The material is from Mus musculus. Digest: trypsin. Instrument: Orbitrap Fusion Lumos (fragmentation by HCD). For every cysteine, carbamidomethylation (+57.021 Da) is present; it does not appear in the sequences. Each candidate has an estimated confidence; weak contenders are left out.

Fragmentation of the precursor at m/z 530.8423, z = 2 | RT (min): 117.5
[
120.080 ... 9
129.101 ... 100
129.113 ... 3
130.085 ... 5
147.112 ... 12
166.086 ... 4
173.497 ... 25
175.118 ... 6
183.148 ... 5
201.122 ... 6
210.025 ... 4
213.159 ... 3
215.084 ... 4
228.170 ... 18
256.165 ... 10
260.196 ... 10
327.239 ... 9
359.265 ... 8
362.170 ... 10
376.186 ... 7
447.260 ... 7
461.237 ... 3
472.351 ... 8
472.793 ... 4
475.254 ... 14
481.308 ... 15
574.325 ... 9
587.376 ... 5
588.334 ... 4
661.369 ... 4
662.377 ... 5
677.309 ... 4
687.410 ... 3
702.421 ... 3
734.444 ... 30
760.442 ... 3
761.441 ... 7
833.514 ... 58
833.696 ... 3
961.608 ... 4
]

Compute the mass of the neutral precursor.
A neutral mass of 1059.670 Da follows from (m/z − 1.00728) × 2.

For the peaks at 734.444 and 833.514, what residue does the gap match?
The interval measures 99.070 and matches valine (V), residue mass 99.068.

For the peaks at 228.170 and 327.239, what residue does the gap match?
It works out to 99.069, which fits valine (V) (residue mass 99.068).

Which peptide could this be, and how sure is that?
VKVFDIVLK, confident, 99%

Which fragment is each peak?
  120.080 imm F
  129.101 y1-H2O
  130.085 y1-NH3
  147.112 y1
  213.159 int(IV)
  228.170 b2
  260.196 y2
  327.239 b3
  359.265 y3
  362.170 int(VFD)
  376.186 int(FDI)
  472.351 y4
  472.793 y8-NH3 2+
  475.254 int(VFDI)
  481.308 y8 2+
  587.376 y5
  702.421 b6
  734.444 y6
  833.514 y7
  961.608 y8

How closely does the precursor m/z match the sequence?
The calculated m/z equals 530.8419; accordingly, the error equals +0.8 ppm.

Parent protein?
Pyrin and HIN domain-containing protein 1-like (Ifi214, Q504N7), residues 269 to 277 (shared; other genes: 1).